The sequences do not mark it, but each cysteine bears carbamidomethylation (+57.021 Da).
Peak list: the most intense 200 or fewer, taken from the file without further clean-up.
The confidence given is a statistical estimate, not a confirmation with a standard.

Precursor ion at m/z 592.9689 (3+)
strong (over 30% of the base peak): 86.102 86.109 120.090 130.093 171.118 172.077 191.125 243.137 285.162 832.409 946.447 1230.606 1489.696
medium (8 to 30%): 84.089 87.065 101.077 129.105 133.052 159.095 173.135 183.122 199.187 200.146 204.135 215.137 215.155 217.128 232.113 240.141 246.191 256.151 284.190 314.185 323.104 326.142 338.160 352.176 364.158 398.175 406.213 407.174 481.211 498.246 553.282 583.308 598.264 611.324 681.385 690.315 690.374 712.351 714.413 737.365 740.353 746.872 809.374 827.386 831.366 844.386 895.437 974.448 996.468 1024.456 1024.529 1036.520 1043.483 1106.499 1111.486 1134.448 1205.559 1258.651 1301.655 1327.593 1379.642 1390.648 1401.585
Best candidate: IGNLPDRELESFCVK
Estimated probability: 90%
Other contenders: none
PTMs: only the fixed ones | Molecular formula: C77H125N21O25S | Calculated mass: 1775.8876 Da | Precursor mass error: -1.5 ppm | Share of listed intensity explained: 17% | From protein: L-seryl-tRNA(Sec) selenium transferase (selA, A0A377RST6) | Location: 318-332 | Protein's organism: Helicobacter pylori
Fragment matches: y(1)-H2O = 129.105, b(2) = 171.118, y(2) = 246.191, b(3) = 285.162, y(3) = 406.213, y(12)+++ = 498.246, y(4) = 553.282, y(11)++ = 690.315, y(12)++ = 746.872, y(14)++ = 832.409, b(8) = 895.437, y(11) = 1379.642

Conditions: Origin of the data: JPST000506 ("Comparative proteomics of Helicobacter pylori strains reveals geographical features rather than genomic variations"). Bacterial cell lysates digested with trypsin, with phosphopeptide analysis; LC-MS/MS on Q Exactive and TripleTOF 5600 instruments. Conditions of this sample: organism: Helicobacter pylori. Cleavage enzyme: trypsin.